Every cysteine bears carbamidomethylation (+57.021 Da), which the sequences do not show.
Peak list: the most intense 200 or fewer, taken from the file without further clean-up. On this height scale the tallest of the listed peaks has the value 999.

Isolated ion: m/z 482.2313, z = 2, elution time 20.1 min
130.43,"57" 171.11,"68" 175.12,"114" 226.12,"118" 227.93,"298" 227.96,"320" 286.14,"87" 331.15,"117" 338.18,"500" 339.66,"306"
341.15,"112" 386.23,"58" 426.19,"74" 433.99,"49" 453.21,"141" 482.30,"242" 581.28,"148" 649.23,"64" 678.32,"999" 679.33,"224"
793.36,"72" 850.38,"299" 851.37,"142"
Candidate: LGDPQDYR (0.99)
PTMs: none
Molecular formula: C41H62N12O15
Monoisotopic mass: 962.4458 Da
Error: +2.4 ppm
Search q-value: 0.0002
From protein: Iron-sulfur cluster assembly factor IBA57, mitochondrial (Iba57, A0AAX6QI66)
Order taken from the database: none
Matched peaks: 171.11 [b(2)] | 175.12 [y(1)] | 226.12 [internal PQ] | 286.14 [b(3)] | 331.15 [y(5)-NH3^2] | 338.18 [y(2)] | 339.66 [y(5)^2] | 341.15 [internal DPQ] | 453.21 [y(3)] | 581.28 [y(4)] | 678.32 [y(5)] | 679.33 [y(5) M+1] | 793.36 [y(6)] | 850.38 [y(7)]

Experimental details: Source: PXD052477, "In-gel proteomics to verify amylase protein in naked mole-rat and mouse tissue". The study covers Mus musculus and Heterocephalus glaber. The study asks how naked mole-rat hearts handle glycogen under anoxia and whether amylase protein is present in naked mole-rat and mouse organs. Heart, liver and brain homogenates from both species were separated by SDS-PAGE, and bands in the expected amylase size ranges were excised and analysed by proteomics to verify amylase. Protease for the digest: trypsin. Instrument used: Orbitrap Exploris 480. Fragmentation used: HCD.